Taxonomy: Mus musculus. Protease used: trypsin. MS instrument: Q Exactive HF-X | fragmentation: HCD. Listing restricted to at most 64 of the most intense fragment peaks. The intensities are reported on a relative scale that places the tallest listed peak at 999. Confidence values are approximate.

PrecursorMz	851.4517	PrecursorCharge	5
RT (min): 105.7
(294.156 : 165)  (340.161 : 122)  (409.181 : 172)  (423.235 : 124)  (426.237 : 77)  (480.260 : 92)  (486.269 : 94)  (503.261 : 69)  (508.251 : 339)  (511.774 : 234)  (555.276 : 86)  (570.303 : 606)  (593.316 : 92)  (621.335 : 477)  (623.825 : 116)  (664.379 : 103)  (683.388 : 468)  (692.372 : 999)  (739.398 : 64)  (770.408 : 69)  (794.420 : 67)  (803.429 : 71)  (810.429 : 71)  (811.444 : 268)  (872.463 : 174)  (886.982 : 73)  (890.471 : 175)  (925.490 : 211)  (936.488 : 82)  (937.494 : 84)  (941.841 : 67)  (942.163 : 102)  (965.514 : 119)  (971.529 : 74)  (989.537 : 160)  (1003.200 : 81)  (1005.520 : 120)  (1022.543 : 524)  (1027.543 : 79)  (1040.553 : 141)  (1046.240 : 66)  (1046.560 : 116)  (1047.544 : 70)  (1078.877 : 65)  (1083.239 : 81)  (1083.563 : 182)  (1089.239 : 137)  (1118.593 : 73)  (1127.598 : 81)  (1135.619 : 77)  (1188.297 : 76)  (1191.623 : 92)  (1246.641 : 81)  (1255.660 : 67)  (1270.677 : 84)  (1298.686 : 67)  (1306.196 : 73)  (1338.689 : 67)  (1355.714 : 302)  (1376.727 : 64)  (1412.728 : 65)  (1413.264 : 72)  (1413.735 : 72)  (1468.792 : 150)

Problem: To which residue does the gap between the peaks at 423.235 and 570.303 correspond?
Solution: The distance between the peaks is 147.068, which fits the residue mass of phenylalanine (F), 147.068.

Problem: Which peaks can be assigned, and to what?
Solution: b3 (294.156); internal PNQ (340.161); b4 (409.181); y3 (423.235); internal PTVQ (426.237); b10-H2O++ (486.269); y8-NH3++ (503.261); b5 (508.251); y8++ (511.774); internal PTVQE (555.276); y4 (570.303); b6 (621.335); b12++ (623.825); a7 (664.379); y5 (683.388); b7 (692.372); y6-NH3 (794.420); y13++ (803.429); y6 (811.444); b17++ (872.463); b9 (890.471); y7 (925.490); y24+++ (941.841); y25+++ (965.514); b10-H2O (971.529); b10 (989.537); y26+++ (1003.200); y8-NH3 (1005.520); y8 (1022.543); y17++ (1027.543); y9-NH3 (1118.593); y9 (1135.619); y20++ (1191.623); b12 (1246.641); y21++ (1255.660); y10 (1298.686); y11-NH3 (1338.689); y11 (1355.714); y23++ (1376.727); b14-NH3 (1413.735); y12 (1468.792)

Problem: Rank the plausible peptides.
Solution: GHVDVLAPTVQELAALEKEAQTSFLHLGYLPNQLFRTF (high)

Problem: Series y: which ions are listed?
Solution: y3, y4, y5, y6, y7, y8, y9, y10, y11, y12, y13, y17, y20, y21, y23, y24, y25 and y26.

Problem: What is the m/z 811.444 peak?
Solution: m/z 811.444 corresponds to y6, i.e. the last 6 residues (QLFRTF), charge 1+.

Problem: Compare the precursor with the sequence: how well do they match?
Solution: Since the calculated m/z is 851.4537, the error works out to -2.3 ppm.